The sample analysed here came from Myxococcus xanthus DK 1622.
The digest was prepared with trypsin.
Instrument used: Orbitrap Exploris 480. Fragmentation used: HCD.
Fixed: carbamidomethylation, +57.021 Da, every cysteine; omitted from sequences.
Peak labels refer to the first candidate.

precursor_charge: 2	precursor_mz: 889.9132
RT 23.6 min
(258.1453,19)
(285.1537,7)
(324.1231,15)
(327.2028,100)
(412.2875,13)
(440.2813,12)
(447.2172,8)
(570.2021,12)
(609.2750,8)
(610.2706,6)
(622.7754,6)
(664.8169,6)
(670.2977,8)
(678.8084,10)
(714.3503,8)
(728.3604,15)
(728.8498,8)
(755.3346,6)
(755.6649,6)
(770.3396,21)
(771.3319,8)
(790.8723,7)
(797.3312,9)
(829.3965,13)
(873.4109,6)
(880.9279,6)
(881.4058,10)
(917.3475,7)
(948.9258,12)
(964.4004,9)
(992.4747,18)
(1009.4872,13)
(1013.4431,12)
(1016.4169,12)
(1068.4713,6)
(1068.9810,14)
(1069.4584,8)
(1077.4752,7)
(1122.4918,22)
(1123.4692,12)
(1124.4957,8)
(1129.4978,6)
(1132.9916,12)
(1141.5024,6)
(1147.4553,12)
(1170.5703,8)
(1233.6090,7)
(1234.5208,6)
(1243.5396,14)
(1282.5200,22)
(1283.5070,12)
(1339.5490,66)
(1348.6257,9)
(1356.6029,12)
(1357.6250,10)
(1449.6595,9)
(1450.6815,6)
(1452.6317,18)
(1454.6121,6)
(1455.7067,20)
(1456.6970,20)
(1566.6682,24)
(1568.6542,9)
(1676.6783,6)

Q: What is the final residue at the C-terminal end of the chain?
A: S, serine.

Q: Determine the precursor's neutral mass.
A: 1777.812 Da. Working: subtract the proton mass 1.00728 from the m/z, then multiply by 2.

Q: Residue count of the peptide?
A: Peptide length = 17 residues.

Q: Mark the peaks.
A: 285.1537 [internal-NLG] | 324.1231 [y3] | 327.2028 [b3] | 440.2813 [b4] | 714.3503 [b7] | 728.3604 [b14++] | 770.3396 [y7] | 881.4058 [p-NH3++] | 992.4747 [b10-NH3] | 1009.4872 [b10] | 1122.4918 [y11] | 1282.5200 [y12] | 1339.5490 [y13] | 1452.6317 [y14] | 1455.7067 [b14] | 1566.6682 [y15]

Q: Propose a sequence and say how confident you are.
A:
  LVNLGCGTGHPSYVMSS, probability 0.99

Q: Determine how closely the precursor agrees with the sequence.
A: The error is -0.5 ppm, given a calculated m/z of 889.9136.

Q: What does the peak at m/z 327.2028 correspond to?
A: m/z 327.2028 = b3; the first 3 residues (LVN), charge 1+.

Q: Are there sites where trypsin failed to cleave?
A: No site was missed.

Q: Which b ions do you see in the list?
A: b3, b4, b7, b10 and b14.